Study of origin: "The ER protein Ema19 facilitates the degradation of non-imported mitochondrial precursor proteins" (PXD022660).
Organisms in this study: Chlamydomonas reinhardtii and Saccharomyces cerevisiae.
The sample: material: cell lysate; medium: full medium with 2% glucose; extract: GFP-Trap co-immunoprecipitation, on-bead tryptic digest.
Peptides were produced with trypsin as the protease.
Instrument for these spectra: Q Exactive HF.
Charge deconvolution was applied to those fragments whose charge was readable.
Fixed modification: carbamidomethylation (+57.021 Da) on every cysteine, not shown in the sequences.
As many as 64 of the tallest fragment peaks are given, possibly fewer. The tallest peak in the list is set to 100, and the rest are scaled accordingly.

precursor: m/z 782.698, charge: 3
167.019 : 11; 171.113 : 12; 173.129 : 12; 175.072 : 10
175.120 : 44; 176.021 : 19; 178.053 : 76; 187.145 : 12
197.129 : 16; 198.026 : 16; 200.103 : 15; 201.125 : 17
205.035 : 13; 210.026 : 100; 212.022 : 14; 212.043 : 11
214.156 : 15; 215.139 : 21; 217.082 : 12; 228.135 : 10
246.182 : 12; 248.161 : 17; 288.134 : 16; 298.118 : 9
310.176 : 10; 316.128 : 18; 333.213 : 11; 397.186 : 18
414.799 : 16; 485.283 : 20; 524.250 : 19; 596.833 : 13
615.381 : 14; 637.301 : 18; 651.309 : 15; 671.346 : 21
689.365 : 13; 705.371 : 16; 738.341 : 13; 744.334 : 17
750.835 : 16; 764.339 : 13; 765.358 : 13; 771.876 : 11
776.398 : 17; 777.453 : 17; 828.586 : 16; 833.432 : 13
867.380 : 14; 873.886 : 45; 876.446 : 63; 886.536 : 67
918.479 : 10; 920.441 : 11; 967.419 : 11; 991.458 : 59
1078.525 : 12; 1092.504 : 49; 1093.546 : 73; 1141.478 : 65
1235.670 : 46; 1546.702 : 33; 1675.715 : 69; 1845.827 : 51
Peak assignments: y2 (248.16); y6 (705.37); y8 (876.45); y9 (991.46); y10 (1092.50); b2 (175.07); b11 (1141.48); b15²⁺ (764.34)
Interpretation: SSNDTIEHAADITDGNNTELTK - fairly high
Theoretical neutral mass: 2345.0619 Da
Explained intensity: 19%
From protein: Condensin complex subunit 3 (YCG1, Q06680)
Residues: 937-958
Residues whose order the peaks leave open: N3-D11, N17-L20, T21-K22